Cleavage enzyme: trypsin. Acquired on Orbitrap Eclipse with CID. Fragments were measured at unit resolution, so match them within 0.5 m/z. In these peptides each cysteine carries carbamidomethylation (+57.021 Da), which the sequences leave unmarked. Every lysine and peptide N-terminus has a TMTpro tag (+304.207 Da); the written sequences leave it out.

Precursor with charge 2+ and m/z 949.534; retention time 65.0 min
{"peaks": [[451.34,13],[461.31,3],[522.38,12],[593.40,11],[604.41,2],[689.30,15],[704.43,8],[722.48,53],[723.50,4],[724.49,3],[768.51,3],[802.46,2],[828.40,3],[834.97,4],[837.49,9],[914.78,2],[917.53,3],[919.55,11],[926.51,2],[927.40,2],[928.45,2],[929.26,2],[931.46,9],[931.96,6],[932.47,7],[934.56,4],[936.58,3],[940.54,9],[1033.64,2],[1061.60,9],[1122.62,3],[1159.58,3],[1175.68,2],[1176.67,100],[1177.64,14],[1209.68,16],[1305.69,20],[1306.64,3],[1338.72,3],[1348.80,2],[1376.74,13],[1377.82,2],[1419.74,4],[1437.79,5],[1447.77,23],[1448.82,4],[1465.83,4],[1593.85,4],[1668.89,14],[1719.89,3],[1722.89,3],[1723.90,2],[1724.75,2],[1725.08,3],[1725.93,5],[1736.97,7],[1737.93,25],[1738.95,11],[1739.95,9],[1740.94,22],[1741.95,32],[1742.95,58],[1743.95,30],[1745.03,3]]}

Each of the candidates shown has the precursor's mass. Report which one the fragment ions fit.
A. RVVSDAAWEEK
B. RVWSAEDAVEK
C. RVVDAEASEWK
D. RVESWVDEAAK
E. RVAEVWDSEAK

Candidate D. Count the b and y ions that match: 7 for A, 7 for B, 6 for C, 18 for D and 9 for E.

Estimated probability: 99%
Matched peaks: y1 = 451.34; b1 = 461.31; y2 = 522.38; y3 = 593.40; b3 = 689.30; y4-H2O = 704.43; y4 = 722.48; y4 iso1 = 723.50; y5 = 837.49; y6-NH3 = 919.55; a5 = 934.56; y6 = 936.58; precursor-H2O^2+ = 940.54; a6 = 1033.64; b6 = 1061.60; y7 = 1122.62; b7-NH3 = 1159.58; b7 = 1176.67; b7 iso1 = 1177.64; y8 = 1209.68; b8 = 1305.69; b8 iso1 = 1306.64; y9 = 1338.72; a9 = 1348.80; b9 = 1376.74; b9 iso1 = 1377.82; y10 = 1437.79; b10 = 1447.77; b10 iso1 = 1448.82